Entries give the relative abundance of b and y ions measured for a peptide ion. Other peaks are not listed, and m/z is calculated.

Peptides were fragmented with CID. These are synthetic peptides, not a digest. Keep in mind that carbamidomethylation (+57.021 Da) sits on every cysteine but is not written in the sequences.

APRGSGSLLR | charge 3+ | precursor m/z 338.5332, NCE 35
163.103	1	b3++
169.097	2	b2+
175.119	20	y1+
191.614	1	b4++
201.147	26	y3++
235.130	9	b5++
244.663	12	y4++
273.174	5	y5++
288.203	100	y2+
307.156	12	b7++
316.690	5	y6++
325.198	4	b3+
345.201	3	y7++
363.698	11	b8++
382.220	2	b4+
401.287	52	y3+
423.251	20	y8++
469.252	11	b5+
471.778	82	y9++
488.319	9	y4+
526.273	11	b6+
545.341	6	y5+
613.305	16	b7+
632.373	1	y6+
689.394	1	y7+
726.389	1	b8+

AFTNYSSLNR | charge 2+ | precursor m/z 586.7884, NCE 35
175.119	3	y1+
219.113	16	b2+
288.659	1	y5++
289.162	17	y2+
320.160	14	b3+
370.190	1	y6++
402.246	14	y3+
427.212	1	y7++
434.203	6	b4+
477.736	58	y8++
489.278	38	y4+
551.270	10	y9++
576.310	100	y5+
597.267	26	b5+
684.299	10	b6+
739.373	45	y6+
771.331	3	b7+
853.416	33	y7+
884.415	6	b8+
954.464	56	y8+
998.458	5	b9+
1101.532	1	y9+

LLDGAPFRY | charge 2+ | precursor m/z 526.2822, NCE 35
182.081	1	y1+
227.175	18	b2+
291.655	1	y4++
327.174	1	y5++
338.182	2	y2+
342.202	10	b3+
399.224	2	b4+
413.198	1	y7++
435.745	7	b8++
470.261	50	b5+
485.251	2	y3+
567.314	1	b6+
582.303	100	y4+
653.341	5	y5+
710.362	15	y6+
714.382	2	b7+
825.389	79	y7+
870.483	3	b8+
938.473	2	y8+

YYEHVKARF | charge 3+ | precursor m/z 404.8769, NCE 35
166.086	3	y1+
197.116	1	y3++
261.163	1	y4++
297.121	1	b4++
310.698	6	y5++
322.187	3	y2+
327.134	8	b2+
379.227	13	y6++
393.224	31	y3+
443.748	100	y7++
456.177	1	b3+
521.319	4	y4+
524.272	4	b8++
525.280	93	y8++
593.235	2	b4+
620.388	2	y5+
692.304	1	b5+
757.447	1	y6+

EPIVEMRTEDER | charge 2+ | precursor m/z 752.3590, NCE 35
227.103	1	b2+
304.162	70	y2+
340.187	1	b3+
403.194	1	y6++
419.188	4	y3+
428.223	1	b7++
439.255	1	b4+
468.714	2	y7++
478.747	1	b8++
533.235	1	y8++
543.268	1	b9++
548.231	1	y4+
568.298	1	b5+
582.769	2	y9++
639.311	3	y10++
649.279	3	y5+
665.303	1	b11++
687.838	49	y11++
699.338	1	b6+
805.380	1	y6+
855.439	1	b7+
936.420	2	y7+
956.487	1	b8+
1065.463	1	y8+
1085.530	4	b9+
1164.531	1	y9+
1200.557	100	b10+
1277.615	1	y10+
1329.599	4	b11+